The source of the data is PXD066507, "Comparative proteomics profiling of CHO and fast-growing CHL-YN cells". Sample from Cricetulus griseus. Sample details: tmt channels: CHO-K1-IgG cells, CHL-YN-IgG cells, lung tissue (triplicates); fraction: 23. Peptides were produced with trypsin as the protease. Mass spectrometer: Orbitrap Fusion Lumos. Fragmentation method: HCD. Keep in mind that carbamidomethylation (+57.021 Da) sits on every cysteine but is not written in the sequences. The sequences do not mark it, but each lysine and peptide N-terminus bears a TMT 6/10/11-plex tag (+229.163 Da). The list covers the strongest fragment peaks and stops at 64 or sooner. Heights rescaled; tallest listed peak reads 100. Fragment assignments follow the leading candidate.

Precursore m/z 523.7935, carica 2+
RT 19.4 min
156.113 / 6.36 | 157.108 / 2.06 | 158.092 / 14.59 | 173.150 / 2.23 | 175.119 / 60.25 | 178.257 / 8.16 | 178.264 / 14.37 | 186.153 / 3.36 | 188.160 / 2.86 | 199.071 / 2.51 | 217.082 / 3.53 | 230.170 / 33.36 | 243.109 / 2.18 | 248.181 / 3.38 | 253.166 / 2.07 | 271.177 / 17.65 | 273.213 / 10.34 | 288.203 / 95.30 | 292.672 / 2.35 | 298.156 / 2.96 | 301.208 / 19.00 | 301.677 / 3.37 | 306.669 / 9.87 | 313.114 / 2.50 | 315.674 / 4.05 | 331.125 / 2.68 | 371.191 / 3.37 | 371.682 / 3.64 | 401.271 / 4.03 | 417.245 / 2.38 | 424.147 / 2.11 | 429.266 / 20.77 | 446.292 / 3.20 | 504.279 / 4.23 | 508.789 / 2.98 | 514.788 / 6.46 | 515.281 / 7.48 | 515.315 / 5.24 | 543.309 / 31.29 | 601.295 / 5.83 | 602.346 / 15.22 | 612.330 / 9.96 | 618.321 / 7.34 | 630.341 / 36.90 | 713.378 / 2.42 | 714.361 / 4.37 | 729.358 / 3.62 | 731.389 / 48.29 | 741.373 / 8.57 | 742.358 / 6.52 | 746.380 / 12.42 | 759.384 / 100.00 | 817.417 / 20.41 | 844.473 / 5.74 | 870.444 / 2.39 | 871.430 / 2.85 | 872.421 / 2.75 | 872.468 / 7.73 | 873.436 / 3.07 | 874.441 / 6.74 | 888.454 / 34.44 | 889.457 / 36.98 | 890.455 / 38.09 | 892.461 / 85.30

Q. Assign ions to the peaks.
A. b5 = 759.384 | y2 = 288.203 | y1 = 175.119 | a5 = 731.389 | b4 = 630.341 | intact tag = 230.170 | b3 = 543.309 | b2 = 429.266 | b1 = 301.208 | y2-NH3 = 271.177 | a4 = 602.346 | y1-NH3 = 158.092 | y6 = 746.380 | a1 = 273.213 | b4-H2O = 612.330 | b5-H2O = 741.373 | b6 = 872.468 | prec-NH3++ = 515.281 | y5 = 618.321 | b5-NH3 = 742.358 | prec-H2O++ = 514.788 | y5-NH3 = 601.295 | a6 = 844.473 | a3 = 515.315 | y4 = 504.279 | a2 = 401.271 | y6-NH3 = 729.358 | internal SE = 217.082 | internal NSE = 331.125 | internal SE-H2O = 199.071 | internal NSE-H2O = 313.114 | y3 = 417.245 | internal QN = 243.109 | y1-H2O = 157.108

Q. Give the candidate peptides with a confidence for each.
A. AQNSEIR (confident, 99%)

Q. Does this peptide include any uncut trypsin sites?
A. It has none.

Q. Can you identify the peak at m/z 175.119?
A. m/z 175.119 is y1: the last residue (R), charge 1+.